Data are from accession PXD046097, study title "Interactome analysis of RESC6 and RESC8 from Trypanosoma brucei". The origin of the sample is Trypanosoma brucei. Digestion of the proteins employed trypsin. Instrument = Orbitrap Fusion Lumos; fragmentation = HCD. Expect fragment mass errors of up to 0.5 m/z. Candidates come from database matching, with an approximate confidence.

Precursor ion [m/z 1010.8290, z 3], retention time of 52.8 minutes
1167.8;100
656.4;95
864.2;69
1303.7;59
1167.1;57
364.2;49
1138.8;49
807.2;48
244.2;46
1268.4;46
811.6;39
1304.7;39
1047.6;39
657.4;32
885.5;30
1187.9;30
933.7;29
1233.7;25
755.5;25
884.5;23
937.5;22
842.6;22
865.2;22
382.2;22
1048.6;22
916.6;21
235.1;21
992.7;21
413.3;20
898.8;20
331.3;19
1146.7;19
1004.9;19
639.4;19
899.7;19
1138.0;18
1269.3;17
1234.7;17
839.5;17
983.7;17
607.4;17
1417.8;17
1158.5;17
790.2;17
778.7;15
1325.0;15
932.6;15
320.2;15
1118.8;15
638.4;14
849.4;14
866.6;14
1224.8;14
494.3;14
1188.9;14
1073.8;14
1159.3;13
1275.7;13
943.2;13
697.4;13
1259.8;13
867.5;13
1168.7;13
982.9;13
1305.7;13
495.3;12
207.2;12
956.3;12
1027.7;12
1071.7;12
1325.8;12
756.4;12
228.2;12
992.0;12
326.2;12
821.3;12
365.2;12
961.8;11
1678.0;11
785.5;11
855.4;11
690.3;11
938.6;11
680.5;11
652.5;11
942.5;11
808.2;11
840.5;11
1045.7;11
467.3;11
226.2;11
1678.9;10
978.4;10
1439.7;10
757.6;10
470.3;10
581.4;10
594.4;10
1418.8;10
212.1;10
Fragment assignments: y6 (656.4); y16++ (864.2); b11 (1303.7); y21++ (1167.1); b3-H2O (364.2); b14++ (807.2); y2 (244.2); y23++ (1268.4); b11 13C (1304.7); y9 (1047.6); y6 13C (657.4); b21++ (1187.9); b17-H2O++ (933.7); y11 (1233.7); y7 (755.5); y8 (884.5); b15++ (842.6); b3 (382.2); y9 13C (1048.6); b2 (235.1); y3 (331.3); y10 (1146.7); p-H2O+++ (1004.9); y6-NH3 (639.4); y11 13C (1234.7); y13 (1417.8); y24++ (1325.0); y17++ or y25+++ (932.6); y20++ (1118.8); y6-H2O (638.4); y8-H2O (866.6); y22++ (1224.8); b19++ (1073.8); a11 (1275.7); b6 (697.4); a2 (207.2); y7 13C (756.4); b18++ (992.0); b3-H2O 13C (365.2); b11++ (652.5); b17++ (942.5); a4 (467.3); y2-H2O (226.2); y13 13C (1418.8)
Best match: FSFLSDPSERHPPDALSVYEVPNNSPK selected as M+1, 0.90
Modified residues: none | Calculated monoisotopic mass: 3028.4567 Da | Backbone bonds with an ion: 17 of 26 | Protein's organism: Trypanosoma brucei | Order not shown by the fragments: F1-S2, S8-H11, P12-D14, P22-N24, P26-K27